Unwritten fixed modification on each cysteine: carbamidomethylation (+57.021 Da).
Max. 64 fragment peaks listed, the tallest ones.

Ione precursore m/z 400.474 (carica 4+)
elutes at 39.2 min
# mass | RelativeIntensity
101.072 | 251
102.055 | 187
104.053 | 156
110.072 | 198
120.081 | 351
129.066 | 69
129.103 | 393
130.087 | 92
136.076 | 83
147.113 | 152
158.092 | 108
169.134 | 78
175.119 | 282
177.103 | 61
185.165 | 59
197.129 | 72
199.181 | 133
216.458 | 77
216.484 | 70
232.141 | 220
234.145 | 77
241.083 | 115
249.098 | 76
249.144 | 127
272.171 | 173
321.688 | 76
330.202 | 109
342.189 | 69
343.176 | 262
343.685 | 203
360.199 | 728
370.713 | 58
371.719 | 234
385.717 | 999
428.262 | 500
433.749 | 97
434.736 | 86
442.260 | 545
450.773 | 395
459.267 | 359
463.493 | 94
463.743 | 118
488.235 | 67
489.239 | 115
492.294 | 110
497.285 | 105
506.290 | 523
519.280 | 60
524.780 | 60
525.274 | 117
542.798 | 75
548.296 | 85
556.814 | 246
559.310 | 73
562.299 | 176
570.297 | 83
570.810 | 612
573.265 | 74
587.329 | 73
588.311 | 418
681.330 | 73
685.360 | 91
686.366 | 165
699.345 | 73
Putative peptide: RRLESQLQEVQGR
Estimated confidence: 0.99
Bond coverage: 8 of 12
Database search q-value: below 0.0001
Protein's organism: Mus musculus
Measured neutral mass: 1597.867 Da
Residues whose order the peaks leave open: R1-S5
Peak labels: 175.119 = y1 | 232.141 = y2 | 360.199 = y3 | 459.267 = y4 | 588.311 = y5 | 321.688 = b5^2 | 385.717 = b6^2 | 442.260 = b7^2 | 506.290 = b8^2 | 570.810 = b9^2 | 158.092 = y1-NH3 | 342.189 = y3-H2O | 343.176 = y3-NH3 | 570.297 = y5-H2O | 699.345 = y6-NH3 | 433.749 = b7-NH3^2 | 497.285 = b8-H2O^2 | 562.299 = b9-NH3^2 | 101.072 = Q immonium | 102.055 = E immonium

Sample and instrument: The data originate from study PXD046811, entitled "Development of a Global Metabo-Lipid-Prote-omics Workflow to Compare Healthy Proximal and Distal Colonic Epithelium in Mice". The analysed material came from Mus musculus. The proteins underwent trypsin digestion. Spectra were acquired by HCD fragmentation; the instrument was Q Exactive HF-X.